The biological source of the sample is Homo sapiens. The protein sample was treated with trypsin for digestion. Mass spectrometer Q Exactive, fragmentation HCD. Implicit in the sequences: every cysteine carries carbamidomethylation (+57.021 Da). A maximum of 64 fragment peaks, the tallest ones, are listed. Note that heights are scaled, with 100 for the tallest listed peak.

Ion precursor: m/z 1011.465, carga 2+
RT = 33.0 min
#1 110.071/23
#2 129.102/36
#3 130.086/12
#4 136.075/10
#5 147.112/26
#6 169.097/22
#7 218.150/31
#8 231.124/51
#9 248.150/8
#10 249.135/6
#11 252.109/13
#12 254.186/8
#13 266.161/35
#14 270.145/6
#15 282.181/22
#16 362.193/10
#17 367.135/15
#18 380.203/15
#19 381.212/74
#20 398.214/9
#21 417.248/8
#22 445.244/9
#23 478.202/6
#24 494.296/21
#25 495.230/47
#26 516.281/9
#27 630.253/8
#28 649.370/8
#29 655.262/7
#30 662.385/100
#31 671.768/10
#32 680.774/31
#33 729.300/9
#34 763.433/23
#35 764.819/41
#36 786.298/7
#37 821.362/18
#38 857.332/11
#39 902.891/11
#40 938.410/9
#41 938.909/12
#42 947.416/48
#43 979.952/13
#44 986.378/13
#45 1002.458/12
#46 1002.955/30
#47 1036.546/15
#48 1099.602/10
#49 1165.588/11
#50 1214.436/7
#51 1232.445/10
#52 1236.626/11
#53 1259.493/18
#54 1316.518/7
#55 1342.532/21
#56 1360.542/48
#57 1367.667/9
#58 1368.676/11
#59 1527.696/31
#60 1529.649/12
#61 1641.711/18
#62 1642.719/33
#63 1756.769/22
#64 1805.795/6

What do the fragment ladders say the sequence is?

At charge 2+, a precursor m/z of 1011.465 gives a neutral mass of 2020.915 Da.

Here is the y series, read from the C-terminus and starting from water plus a proton (19.018):
y1 147.112: +128.094 = K
y2 218.150: +71.038 = A
y3 381.212: +163.062 = Y
y4 494.296: +113.084 = L/I
y6 662.385: +168.089 = a gap that may be A + P (this step gives no order)
y7 763.433: +101.048 = T
y9 1036.546: +273.113 = a gap that may be C(+57.02) + L/I, or S + W (this step gives no order)
y10 1165.588: +129.042 = E
y11 1236.626: +71.038 = A
y12 1367.667: +131.041 = M
y13 1527.696: +160.029 = C(+57.02)
y14 1642.719: +115.023 = perhaps D
y15 1756.769: +114.050 = N
Difference between MH+ and the last y ion: 265.15 = a gap that may be H + K (this step gives no order)

b ladder from the N-terminus, baseline proton = 1.007:
b2 266.161: +265.154 = a gap that may be H + K (this step gives no order)
b3 380.203: +114.042 = N
b4 495.230: +115.027 = perhaps D
b5 655.262: +160.032 = C(+57.02)
b6 786.298: +131.036 = M
b7 857.332: +71.034 = A
b8 986.378: +129.046 = E
b10 1259.493: +273.115 = a gap that may be C(+57.02) + L/I, or S + W (this step gives no order)
b11 1360.542: +101.049 = T
b 1641.711: +281.169 = a gap, left open
The last b ion falls 362.20 short of MH+ minus water, which corresponds to a gap, left open

Putting the steps together: <265.154>N<115.027>CMAE<273.115>T<168.089>LYAK. This is not a full sequence. Each L may be isoleucine.

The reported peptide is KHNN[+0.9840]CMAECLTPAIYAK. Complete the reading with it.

Gap 265.154 -> KH (265.154)
Gap 115.027 -> N[+0.9840] (115.027)
Gap 273.115 -> C[+57.0215]L (273.115)
Gap 168.089 -> PA (168.090)
Calculated mass 2020.917 Da; observed 2020.915 Da.

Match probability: 99%
Annotated peaks: H immonium = 110.071; y1-H2O = 129.102; y1-NH3 = 130.086; Y immonium = 136.075; y1 = 147.112; int PA = 169.097; y2 = 218.150; b2-H2O = 248.150; b2-NH3 = 249.135; int HN = 252.109; b2 = 266.161; int TPA = 270.145; int PAI = 282.181; b3-H2O = 362.193; int HNN[+0.9840] = 367.135; b3 = 380.203; y3 = 381.212; int PAIY = 445.244; b4-NH3 = 478.202; y4 = 494.296; b4 = 495.230; int PAIYA = 516.281; b10++ = 630.253; b5 = 655.262; y6 = 662.385; b11-H2O++ = 671.768; b11++ = 680.774; b12++ = 729.300; y7 = 763.433; b13++ = 764.819; b6 = 786.298; b14++ = 821.362; b7 = 857.332; b15++ = 902.891; b16++ = 938.410; y16-NH3++ = 938.909; y16++ = 947.416; b8 = 986.378; prec-H2O++ = 1002.458; prec-NH3++ = 1002.955; y9 = 1036.546; y10 = 1165.588; y11 = 1236.626; b10 = 1259.493; b11-H2O = 1342.532; b11 = 1360.542; y12 = 1367.667; y12 M+1 = 1368.676; y13 = 1527.696; b14 = 1641.711; y14 = 1642.719; y15 = 1756.769